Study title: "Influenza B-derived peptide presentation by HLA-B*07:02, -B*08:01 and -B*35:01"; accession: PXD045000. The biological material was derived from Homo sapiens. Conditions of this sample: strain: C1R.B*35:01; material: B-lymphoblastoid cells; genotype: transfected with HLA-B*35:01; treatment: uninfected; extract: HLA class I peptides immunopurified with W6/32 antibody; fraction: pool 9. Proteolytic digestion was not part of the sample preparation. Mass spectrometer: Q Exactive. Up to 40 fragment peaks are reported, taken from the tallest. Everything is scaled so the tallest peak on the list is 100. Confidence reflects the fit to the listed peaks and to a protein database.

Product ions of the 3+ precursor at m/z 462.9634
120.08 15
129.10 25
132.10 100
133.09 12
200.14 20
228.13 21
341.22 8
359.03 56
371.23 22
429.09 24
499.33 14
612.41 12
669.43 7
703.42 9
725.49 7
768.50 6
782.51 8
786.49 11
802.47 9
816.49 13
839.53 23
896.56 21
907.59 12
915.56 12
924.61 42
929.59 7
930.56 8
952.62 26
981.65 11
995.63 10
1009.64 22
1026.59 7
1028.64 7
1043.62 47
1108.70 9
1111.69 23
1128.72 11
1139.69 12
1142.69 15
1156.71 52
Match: KEIKILNIFGVI 99%
Mods: none
Precursor mass error: +2.7 ppm
Bonds covered: 8 of 11
Protein: Transferrin receptor protein 1 (TFRC, P02786)
Protein positions: 382-393
Taxon: Homo sapiens
Measured neutral mass: 1385.868 Da
Stretches of unproven order: K1-I3, F9-G10
Peak annotations:
132.10,y1
341.22,internal ILN
371.23,b3
499.33,b4
612.41,b5
725.49,b6
839.53,b7
952.62,b8
1128.72,a10
1139.69,b10-17
1156.71,b10